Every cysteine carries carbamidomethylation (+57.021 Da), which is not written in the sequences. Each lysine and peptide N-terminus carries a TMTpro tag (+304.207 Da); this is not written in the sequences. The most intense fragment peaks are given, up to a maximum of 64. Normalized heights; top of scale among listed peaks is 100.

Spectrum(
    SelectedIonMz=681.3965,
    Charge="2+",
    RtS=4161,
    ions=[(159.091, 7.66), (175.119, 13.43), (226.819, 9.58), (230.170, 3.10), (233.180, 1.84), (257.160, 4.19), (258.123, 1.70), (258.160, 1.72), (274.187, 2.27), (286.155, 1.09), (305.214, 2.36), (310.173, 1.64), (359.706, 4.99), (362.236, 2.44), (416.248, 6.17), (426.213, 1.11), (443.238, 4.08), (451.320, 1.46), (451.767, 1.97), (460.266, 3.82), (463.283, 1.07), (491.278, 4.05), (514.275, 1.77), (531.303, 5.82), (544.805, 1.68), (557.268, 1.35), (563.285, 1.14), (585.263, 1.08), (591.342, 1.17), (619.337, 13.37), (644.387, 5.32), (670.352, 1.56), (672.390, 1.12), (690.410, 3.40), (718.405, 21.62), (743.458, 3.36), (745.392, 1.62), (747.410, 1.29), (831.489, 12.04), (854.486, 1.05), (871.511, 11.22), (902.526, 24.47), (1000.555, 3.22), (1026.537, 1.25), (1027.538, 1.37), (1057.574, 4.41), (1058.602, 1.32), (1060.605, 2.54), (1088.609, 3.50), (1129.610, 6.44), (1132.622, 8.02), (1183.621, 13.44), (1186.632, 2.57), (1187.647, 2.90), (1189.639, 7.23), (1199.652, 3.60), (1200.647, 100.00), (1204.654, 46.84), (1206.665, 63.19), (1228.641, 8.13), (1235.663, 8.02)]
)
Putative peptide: GEQVIAWVR
ID confidence: confident
Other contenders: nothing close
Monoisotopic mass: 1360.7788 Da
Intensity explained: 33%
Backbone bonds with an ion: 8 of 8
Measured neutral mass: 1360.778 Da
Order taken from the database: none
Assignments: y1 +R = 175.119 | y2 +V = 274.187 | y3 +W = 460.266 | y4 +A = 531.303 | y5 +I = 644.387 | y6 +V = 743.458 | y7 +Q = 871.511 | y8 +E = 1000.555 | b1 +G = 362.236 | b2 +E = 491.278 | b3 +Q = 619.337 | b4 +V = 718.405 | b5 +I = 831.489 | b6 +A = 902.526 | b7 +W = 1088.609 | y2-NH3 = 257.160 | y3-NH3 = 443.238 | y4-NH3 = 514.275 | y7-NH3 = 854.486 | a2 = 463.283 | a3 = 591.342 | a4 = 690.410 | a7 = 1060.605 | precursor-H2O++ = 672.390 | imm W = 159.091 | tag ion = 305.214

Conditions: The proteins were cleaved with trypsin. The mass spectrometer was Orbitrap Fusion Lumos.